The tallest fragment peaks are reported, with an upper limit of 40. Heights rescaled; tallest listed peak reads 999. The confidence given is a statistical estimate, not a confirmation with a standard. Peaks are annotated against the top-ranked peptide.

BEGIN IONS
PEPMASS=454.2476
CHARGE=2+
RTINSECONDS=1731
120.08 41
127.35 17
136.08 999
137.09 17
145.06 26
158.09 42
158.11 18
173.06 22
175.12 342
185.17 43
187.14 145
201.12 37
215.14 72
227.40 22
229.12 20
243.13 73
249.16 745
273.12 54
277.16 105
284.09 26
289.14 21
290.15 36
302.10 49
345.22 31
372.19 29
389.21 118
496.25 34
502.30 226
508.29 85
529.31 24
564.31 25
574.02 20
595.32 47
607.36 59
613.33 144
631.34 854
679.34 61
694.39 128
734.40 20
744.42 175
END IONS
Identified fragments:
m/z 136.08: imm Y
m/z 631.34: y5+
m/z 249.16: a2+
m/z 175.12: y1+
m/z 502.30: y4+
m/z 744.42: y6+
m/z 613.33: y5-H2O+
m/z 389.21: y3+
m/z 277.16: b2+
m/z 243.13: int IE
m/z 215.14: int IE-CO
m/z 273.12: y2-NH3+
m/z 158.09: y1-NH3+
m/z 290.15: y2+
m/z 372.19: y3-NH3+
Ranked matches:
* YIELVDR, 99%
Elemental formula: C41H66N10O13 | Calculated monoisotopic mass: 906.4811 Da | Error: -0.5 ppm | Backbone bonds with an ion: 6 of 6 | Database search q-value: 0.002 | Source protein: Large ribosomal subunit protein bL17 (rplQ, P0AG46) | Residues: 112-118 | Taxon: Escherichia coli | Precursor neutral mass: 906.481 Da | Order taken from the database: none

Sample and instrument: The study covers Escherichia coli and Saccharomyces cerevisiae. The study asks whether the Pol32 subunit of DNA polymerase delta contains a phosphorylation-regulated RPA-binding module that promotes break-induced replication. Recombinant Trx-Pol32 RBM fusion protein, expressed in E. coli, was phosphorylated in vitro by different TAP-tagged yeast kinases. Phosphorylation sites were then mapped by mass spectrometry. Recorded for this sample: material: recombinant Trx-Pol32 RBM (aa 248-264) fusion protein expressed in E. coli; treatment: in vitro kinase reaction with TAP-tagged Cdc5. Proteolysis: trypsin. Spectra from Orbitrap Exploris 480, fragmentation method HCD.